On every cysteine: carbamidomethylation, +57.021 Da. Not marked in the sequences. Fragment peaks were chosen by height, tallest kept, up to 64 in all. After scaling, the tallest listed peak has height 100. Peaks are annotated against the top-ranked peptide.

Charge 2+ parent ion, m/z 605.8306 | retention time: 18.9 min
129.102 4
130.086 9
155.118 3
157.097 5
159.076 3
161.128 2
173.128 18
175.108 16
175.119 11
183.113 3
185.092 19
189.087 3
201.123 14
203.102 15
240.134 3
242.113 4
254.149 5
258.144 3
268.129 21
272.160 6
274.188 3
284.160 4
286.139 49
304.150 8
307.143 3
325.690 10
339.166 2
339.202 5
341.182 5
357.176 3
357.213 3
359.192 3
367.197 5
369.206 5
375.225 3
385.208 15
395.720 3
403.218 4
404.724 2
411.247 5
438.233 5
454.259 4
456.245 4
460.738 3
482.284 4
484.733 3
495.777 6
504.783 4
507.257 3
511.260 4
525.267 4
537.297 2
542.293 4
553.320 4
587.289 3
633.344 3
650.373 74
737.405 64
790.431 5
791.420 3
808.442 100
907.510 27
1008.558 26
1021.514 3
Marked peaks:
175.119,y1 +R
274.188,y2 +V
411.247,y3 +H
482.284,y4 +A
553.320,y5 +A
650.373,y6 +P
325.690,y6++
737.405,y7 +S
369.206,y7++
808.442,y8 +A
404.724,y8++
907.510,y9 +V
454.259,y9++
1008.558,y10 +T
504.783,y10++
203.102,b2 +TT
304.150,b3 +T
403.218,b4 +V
633.344,y6-NH3
790.431,y8-H2O
791.420,y8-NH3
395.720,y8-H2O++
495.777,y10-H2O++
185.092,b2-H2O
286.139,b3-H2O
385.208,b4-H2O
456.245,b5-H2O
175.108,a2
375.225,a4
159.076,int. AS
173.128,int. TV-CO
183.113,int. TV-H2O
201.123,int. TV
240.134,int. PAA
254.149,int. TVA-H2O
258.144,int. VAS
272.160,int. TVA
359.192,int. TVAS
Matches:
  TTTVASPAAHVR (prob. 99%)
Chemical formula: C51H87N17O17; Calculated monoisotopic mass: 1209.6466 Da; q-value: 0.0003; Protein: Nuclear pore complex, Nup98 component (Sc Nup145/Nup100/Nup116) (A0A0F7SVE1); Protein positions: 762-773; Organism: Phaffia rhodozyma; Observed mass: 1209.647 Da

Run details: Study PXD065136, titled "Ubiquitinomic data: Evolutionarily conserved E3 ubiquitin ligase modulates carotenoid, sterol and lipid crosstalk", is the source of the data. The sample under study is from Phaffia rhodozyma. Sample details: strain: CBS 6938; material: cells; time: 12 h culture; extract: K-ε-GG ubiquitin remnant peptide enrichment. The digesting enzyme was trypsin. Precursors were fragmented using HCD; instrument: Q Exactive HF-X.